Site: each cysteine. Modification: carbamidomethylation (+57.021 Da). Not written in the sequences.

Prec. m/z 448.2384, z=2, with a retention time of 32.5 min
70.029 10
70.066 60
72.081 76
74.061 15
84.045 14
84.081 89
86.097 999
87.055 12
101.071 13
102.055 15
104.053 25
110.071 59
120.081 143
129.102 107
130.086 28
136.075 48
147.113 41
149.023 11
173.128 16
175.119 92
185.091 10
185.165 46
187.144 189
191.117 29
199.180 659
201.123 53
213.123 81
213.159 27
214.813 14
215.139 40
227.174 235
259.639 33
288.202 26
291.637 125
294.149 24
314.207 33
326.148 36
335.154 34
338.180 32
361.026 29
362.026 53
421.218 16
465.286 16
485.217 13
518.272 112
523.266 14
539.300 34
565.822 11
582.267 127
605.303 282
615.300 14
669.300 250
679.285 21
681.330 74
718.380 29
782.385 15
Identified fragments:
175.12 y1 +R
338.18 y2 +Y
485.22 y3 +M[Oxidation]
582.27 y4 +P
291.64 y4^2
669.30 y5 +S
335.15 y5^2
782.39 y6 +L
227.17 b2 +LL
314.21 b3 +S
421.22 y3-CH4SO
518.27 y4-CH4SO
259.64 y4-CH4SO^2
605.30 y5-CH4SO
326.15 y5-H2O^2
199.18 a2
173.13 int LS-CO
185.09 int SP
201.12 int LS
70.07 immonium P
86.10 immonium L/I
104.05 immonium M
136.08 immonium Y
Candidate sequences: {"LLSPM[Oxidation]YR": "99%"}
Modified residues: oxidation on M5
Formula: C40H66N10O11S
Theoretical neutral mass: 894.4633 Da
Mass error: -1.2 ppm
Matched intensity: 70%
Backbone bonds with an ion: 6 of 6
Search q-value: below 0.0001
Neutral mass: 894.462 Da

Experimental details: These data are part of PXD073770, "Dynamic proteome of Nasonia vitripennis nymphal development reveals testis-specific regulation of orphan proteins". The biological source of the sample is Nasonia vitripennis. Peptides were generated by digestion with trypsin. MS/MS acquired on Q Exactive HF.